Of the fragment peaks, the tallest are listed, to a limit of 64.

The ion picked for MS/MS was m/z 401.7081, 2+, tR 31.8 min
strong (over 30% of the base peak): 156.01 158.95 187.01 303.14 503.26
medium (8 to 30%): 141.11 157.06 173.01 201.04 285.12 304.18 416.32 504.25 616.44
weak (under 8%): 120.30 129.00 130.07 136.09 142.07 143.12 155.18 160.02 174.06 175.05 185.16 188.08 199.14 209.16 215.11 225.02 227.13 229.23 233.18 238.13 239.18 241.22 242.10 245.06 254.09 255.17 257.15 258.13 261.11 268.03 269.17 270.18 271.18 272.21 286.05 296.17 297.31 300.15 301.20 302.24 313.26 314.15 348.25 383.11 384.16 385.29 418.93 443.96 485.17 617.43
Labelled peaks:
y1	156.01
y2	303.14
y3	416.32
y4	503.26
y5	616.44
b2	187.01
b3	300.15
y2-H2O	285.12
a2	158.95
a3	272.21
y4 isotope	504.25
y5 isotope	617.43
Best hit: DAISIFH
Confidence: 95%
Mods: none; Calculated mass: 801.4021 Da; Error: -0.6 ppm; Backbone bonds with an ion: 5 of 6; Protein match: Myelin protein P0 (Mpz, P27573); Location: 75-81; Taxon: Mus musculus; Precursor neutral mass: 801.402 Da; Termini: one end was not made by the enzyme

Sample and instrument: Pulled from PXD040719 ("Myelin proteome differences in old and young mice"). The analysed material came from Mus musculus. Sample conditions: strain: C57BL/6J; material: sciatic nerve myelin fraction (pooled nerves); extract: myelin isolated by sucrose gradient ultracentrifugation. Proteolysis: trypsin. Data were collected with HCD fragmentation on Orbitrap Fusion Lumos. Fragment tolerance: 0.5 m/z.